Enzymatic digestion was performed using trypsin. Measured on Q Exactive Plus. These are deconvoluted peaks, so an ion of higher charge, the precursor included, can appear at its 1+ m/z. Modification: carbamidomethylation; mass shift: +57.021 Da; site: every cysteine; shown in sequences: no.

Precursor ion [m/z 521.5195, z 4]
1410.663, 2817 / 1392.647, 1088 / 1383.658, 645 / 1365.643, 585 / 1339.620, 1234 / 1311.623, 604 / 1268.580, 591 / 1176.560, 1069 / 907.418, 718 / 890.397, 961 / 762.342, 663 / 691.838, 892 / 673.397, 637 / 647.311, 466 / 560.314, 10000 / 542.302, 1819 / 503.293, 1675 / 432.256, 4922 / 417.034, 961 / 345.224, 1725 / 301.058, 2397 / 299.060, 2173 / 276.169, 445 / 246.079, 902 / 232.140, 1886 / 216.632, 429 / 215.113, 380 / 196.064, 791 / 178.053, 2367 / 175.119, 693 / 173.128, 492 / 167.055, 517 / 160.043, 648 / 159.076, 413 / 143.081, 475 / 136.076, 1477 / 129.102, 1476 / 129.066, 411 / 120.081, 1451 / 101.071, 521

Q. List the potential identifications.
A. AAFKNDDQKSAYALGASLGR, 99%

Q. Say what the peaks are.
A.
  560.314 y6
  432.256 y4
  1410.663 b13
  232.140 y2
  542.302 y6-H2O
  345.224 y3
  503.293 y5
  136.076 imm. Y
  120.081 imm. F
  1339.620 b12
  1392.647 b13-H2O
  1176.560 b11
  890.397 b8
  175.119 y1
  762.342 b7
  673.397 y7
  1311.623 a12
  101.071 imm. Q
  143.081 b2
  647.311 b6
  276.169 internal FK
  216.632 y4²⁺
  159.076 internal SA
  129.066 internal GA
  215.113 y2-NH3

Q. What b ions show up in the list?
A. b2, b6, b7, b8, b11, b12 and b13.

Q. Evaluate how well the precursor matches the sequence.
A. The expected m/z is 521.5196, making the error -0.3 ppm.